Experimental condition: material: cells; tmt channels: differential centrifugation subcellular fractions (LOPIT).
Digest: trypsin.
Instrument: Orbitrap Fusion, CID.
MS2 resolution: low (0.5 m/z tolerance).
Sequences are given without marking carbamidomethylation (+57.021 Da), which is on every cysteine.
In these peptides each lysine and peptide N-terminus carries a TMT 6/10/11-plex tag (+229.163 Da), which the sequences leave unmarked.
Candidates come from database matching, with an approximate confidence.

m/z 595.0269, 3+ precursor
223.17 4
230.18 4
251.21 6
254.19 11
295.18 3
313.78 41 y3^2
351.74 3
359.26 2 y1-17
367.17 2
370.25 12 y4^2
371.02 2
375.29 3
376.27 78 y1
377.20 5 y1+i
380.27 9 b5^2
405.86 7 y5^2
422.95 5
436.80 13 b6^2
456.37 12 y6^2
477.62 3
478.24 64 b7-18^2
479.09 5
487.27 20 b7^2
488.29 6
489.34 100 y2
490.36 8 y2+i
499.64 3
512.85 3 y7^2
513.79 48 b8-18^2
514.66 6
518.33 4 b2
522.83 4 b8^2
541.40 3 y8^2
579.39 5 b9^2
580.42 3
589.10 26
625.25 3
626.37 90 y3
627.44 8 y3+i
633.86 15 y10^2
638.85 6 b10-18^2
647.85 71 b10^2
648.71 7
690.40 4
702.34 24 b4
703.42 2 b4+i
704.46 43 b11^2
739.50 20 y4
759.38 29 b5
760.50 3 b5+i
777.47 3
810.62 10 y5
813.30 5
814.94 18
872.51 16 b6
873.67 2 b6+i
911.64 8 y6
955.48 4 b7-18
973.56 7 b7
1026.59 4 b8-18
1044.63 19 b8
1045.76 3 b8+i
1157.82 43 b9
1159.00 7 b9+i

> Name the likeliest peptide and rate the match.
CQALGITALHIK
Confidence: 99%

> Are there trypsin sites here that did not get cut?
No site was missed.

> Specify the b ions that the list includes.
b2, b4, b5, b6, b7, b8, b9, b10 and b11.